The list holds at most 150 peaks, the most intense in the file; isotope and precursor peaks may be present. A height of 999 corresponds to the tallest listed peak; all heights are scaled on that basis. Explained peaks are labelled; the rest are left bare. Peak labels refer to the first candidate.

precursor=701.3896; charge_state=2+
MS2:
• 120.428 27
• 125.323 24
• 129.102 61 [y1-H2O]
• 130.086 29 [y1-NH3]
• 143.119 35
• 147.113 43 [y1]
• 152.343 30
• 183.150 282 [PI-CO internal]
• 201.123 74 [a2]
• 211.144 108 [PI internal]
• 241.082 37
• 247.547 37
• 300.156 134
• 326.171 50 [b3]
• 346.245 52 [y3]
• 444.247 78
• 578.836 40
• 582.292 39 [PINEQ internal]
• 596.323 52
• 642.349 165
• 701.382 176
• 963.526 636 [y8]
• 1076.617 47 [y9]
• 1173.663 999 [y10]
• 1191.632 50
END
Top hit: LDPINEQFVAKK (prob. 0.90)
Modifications: none; Formula: C64H104N16O19; Cleavages seen: 5 of 11; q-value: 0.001; Protein match: ATP synthase-coupling factor 6, mitochondrial-like (LOC113506716, A0A7E5WWW9); Location: 127-138; Species: Trichoplusia ni; Residues the ladder does not order: L1-D2, N5-V9, A10-K11

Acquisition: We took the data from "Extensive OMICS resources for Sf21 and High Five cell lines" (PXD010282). Organisms in this study: Spodoptera frugiperda and Trichoplusia ni. Conditions of this sample: strain: High Five; material: cells; extract: tryptic peptides, high pH reversed-phase prefractionated; method: MaxQuant Andromeda peak list, HCD FTMS. Cleavage enzyme: trypsin. These are deconvoluted peaks, so an ion of higher charge, the precursor included, can appear at its 1+ m/z.